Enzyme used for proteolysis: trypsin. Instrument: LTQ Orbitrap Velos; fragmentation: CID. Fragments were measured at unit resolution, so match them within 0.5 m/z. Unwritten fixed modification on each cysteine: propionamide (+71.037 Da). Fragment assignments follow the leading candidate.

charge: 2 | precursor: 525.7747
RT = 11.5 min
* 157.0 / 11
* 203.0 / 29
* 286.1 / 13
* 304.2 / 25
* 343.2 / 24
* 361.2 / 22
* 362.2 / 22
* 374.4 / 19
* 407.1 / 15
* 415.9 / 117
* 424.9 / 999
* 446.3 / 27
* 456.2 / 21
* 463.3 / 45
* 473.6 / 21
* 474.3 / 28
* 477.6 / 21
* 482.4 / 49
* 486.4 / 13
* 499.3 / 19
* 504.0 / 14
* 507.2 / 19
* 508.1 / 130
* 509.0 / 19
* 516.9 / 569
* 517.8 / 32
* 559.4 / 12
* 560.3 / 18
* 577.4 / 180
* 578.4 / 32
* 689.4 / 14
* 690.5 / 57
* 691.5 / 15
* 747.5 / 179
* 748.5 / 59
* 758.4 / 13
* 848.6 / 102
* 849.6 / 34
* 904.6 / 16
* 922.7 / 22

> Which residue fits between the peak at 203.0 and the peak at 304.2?
Taking the difference yields 101.2, in agreement with threonine (T), residue mass 101.0.

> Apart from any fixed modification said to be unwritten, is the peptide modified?
No.

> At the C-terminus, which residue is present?
Lysine (K)

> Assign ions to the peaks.
362.2 y3 +SKK; 463.3 y4 +T; 577.4 y5 +N; 690.5 y6 +I; 747.5 y7 +G; 848.6 y8 +T; 424.9 y8++; 482.4 y9++ +D; 203.0 b2 +SD; 304.2 b3 +T; 361.2 b4 +G; 474.3 b5 +I; 689.4 b7 +NT; 415.9 y8-H2O++; 343.2 b4-H2O; 456.2 b5-H2O; 758.4 b8-H2O; 516.9 precursor-H2O++; 578.4 y5 isotope; 691.5 y6 isotope; 849.6 y8 isotope

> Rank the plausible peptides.
SDTGINTSKK [firm]

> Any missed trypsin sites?
n = 1; after K9.